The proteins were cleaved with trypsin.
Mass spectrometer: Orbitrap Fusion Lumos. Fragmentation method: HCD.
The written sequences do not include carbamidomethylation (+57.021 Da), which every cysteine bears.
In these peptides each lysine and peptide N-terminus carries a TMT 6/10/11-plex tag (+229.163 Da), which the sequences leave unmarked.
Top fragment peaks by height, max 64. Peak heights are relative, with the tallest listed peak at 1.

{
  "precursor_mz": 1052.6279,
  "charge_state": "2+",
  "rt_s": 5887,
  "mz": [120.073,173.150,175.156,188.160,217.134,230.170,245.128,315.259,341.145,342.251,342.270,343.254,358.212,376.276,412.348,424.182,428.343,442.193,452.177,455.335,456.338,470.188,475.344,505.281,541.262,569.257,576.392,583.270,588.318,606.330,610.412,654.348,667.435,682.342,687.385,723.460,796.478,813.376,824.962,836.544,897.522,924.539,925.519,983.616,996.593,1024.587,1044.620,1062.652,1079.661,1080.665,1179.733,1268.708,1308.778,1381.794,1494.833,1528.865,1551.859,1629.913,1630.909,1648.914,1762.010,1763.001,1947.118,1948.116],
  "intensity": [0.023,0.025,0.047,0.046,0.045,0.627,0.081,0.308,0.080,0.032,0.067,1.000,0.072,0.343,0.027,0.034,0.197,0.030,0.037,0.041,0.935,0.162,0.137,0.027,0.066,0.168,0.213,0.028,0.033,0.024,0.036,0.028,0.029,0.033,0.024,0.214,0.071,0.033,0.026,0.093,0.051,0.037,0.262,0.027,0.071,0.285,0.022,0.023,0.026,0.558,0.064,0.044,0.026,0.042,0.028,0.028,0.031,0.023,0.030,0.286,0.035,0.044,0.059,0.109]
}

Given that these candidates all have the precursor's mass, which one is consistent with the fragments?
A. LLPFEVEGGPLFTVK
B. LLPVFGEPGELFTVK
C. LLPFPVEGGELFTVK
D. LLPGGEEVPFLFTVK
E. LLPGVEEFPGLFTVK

LLPGGEEVPFLFTVK (D). The matched b and y ions number 15 for A, 15 for B, 16 for C, 25 for D and 17 for E.

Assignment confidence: 99%
Annotated peaks:
343.25 → b1
456.34 → b2
230.17 → intact tag
1080.67 → y7
376.28 → y1
315.26 → a1
1648.91 → y13
1024.59 → b8
925.52 → b7
723.46 → y4
576.39 → y3
428.34 → a2
569.26 → PGGEEV internal
470.19 → PGGEE internal
475.34 → y2
836.54 → y5
245.13 → PF internal
341.15 → PGGE internal
358.21 → PFL internal
796.48 → b6
996.59 → a8
1179.73 → y8
897.52 → a7
217.13 → PF-CO internal
1268.71 → b10
1763.00 → y14+i
1381.79 → b11
610.41 → b4
1762.01 → y14
1551.86 → y12
1630.91 → y13-H2O
667.44 → b5
1494.83 → y11
1528.87 → b12
983.62 → y6
505.28 → PFLF internal
1308.78 → y9
824.96 → y13(2+)
606.33 → PFLFT internal
1062.65 → y7-H2O
1629.91 → b13